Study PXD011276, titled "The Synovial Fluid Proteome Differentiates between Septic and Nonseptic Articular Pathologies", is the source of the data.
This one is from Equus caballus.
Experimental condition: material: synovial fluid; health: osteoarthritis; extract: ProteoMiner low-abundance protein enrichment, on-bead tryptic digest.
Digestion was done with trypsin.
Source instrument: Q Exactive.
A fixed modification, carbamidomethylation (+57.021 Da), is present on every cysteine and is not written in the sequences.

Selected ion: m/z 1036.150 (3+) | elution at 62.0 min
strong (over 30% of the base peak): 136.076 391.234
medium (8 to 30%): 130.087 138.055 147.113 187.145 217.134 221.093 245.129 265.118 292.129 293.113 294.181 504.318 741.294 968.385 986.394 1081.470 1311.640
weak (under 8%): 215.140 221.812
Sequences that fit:
* TDCHAGVSGTIYEYGALTIDGEEYIPFK	0.90
Share of listed intensity explained: 92% | Backbone bonds with an ion: 8 of 27 | Protein's organism: Equus caballus | Observed mass: 3105.428 Da | Order not fixed by the main ion series: T1-A5, G6-V7, S8-T10, I11-L17, T18-Y24
Identified fragments:
391.234 → y3
136.076 → Y immonium
217.134 → internal PF-CO
294.181 → y2
147.113 → y1
293.113 → b5²⁺
245.129 → internal PF
741.294 → b7
130.087 → y1-NH3
187.145 → internal TI-CO
1081.470 → b11-H2O
504.318 → y4
1311.640 → y11
986.394 → b10
292.129 → internal YGA
221.093 → internal YG
968.385 → b10-H2O
215.140 → internal TI